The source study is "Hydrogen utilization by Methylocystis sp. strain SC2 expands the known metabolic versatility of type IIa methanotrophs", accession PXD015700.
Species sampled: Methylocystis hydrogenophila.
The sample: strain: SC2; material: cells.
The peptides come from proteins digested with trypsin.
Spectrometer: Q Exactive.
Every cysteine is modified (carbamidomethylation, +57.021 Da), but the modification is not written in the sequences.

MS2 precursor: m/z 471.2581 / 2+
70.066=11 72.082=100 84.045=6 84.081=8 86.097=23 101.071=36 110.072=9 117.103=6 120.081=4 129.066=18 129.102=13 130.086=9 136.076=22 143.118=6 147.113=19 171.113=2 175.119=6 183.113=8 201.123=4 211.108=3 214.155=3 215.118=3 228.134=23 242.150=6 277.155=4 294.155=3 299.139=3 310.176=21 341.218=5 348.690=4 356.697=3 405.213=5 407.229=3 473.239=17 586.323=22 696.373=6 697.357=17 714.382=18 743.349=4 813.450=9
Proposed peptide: GAVQIYYK (confidence 0.99)
Molecular formula: C45H68N10O12
Error: -0.2 ppm
Intensity explained: 84%
Cleavages seen: 6 of 7
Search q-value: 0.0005
Neutral mass: 940.502 Da
Residues whose order the peaks leave open: G1-A2
Matched peaks:
m/z 72.082: Imm-V
m/z 101.071: a2
m/z 228.134: b3
m/z 86.097: Imm-L/I
m/z 586.323: y4
m/z 136.076: Imm-Y
m/z 310.176: y2
m/z 147.113: y1
m/z 714.382: y5
m/z 129.066: b2
m/z 697.357: y5-NH3
m/z 473.239: y3
m/z 129.102: y1-H2O
m/z 813.450: y6
m/z 130.086: y1-NH3
m/z 84.081: Imm-K-NH3
m/z 242.150: int QI
m/z 143.118: int AV-CO
m/z 84.045: Imm-Q-NH3
m/z 341.218: int VQI
m/z 405.213: int QIY
m/z 277.155: int IY
m/z 407.229: y6++
m/z 214.155: int QI-CO
m/z 171.113: int AV